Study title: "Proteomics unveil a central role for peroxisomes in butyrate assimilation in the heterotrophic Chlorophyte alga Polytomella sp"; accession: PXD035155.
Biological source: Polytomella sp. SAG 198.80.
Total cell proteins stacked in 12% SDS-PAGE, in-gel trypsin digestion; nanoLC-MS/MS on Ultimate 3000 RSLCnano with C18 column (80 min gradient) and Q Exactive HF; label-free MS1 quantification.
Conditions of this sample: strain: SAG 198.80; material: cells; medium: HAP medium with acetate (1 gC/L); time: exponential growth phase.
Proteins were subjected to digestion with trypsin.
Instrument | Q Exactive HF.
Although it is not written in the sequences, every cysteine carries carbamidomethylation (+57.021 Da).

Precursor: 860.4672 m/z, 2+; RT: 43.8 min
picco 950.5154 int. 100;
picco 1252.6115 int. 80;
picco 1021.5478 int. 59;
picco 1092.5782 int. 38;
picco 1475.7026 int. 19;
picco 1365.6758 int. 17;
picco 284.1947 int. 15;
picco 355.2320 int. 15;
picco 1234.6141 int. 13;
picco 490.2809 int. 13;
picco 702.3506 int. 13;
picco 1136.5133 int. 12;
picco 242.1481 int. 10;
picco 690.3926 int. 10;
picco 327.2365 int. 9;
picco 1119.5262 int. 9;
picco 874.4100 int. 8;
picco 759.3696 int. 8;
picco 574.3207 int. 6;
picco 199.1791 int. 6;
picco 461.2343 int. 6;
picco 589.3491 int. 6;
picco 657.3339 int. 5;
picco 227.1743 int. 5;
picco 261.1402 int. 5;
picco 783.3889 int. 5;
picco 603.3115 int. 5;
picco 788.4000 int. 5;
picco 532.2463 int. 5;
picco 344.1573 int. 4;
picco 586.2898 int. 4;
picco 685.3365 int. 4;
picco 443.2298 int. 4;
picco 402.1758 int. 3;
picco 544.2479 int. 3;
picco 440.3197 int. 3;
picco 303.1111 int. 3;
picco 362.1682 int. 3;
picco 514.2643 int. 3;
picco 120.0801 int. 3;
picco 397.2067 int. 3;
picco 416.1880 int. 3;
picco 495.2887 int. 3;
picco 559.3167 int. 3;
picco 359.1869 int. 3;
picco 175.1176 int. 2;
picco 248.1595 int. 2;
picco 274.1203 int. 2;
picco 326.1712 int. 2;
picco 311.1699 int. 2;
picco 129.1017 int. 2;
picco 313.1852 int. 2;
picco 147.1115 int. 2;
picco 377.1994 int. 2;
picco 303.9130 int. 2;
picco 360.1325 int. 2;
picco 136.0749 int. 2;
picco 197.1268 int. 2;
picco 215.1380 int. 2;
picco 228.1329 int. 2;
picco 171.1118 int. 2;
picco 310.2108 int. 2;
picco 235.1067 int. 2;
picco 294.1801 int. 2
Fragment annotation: 129.1017 -> y1-18; 136.0749 -> immonium Y; 147.1115 -> y1; 171.1118 -> int LG; 199.1791 -> a2; 227.1743 -> b2; 242.1481 -> int LGA; 248.1595 -> y2; 274.1203 -> int IC; 284.1947 -> b3; 303.1111 -> int CAA; 327.2365 -> a4; 344.1573 -> int PYT-18; 355.2320 -> b4; 359.1869 -> y3-18; 362.1682 -> int PYT; 377.1994 -> y3; 402.1758 -> int GAIC; 461.2343 -> int PYTV; 490.2809 -> y4; 574.3207 -> int PYTVL; 589.3491 -> y5; 690.3926 -> y6; 950.5154 -> y8; 1021.5478 -> y9; 1092.5782 -> y10; 1234.6141 -> y11-18; 1252.6115 -> y11; 1365.6758 -> y12
ID: LLGAICAAPYTVLETK
ID confidence: 0.99
PTMs: only the fixed ones
Matched intensity: 74%
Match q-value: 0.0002
Residues the ladder does not order: P9-Y10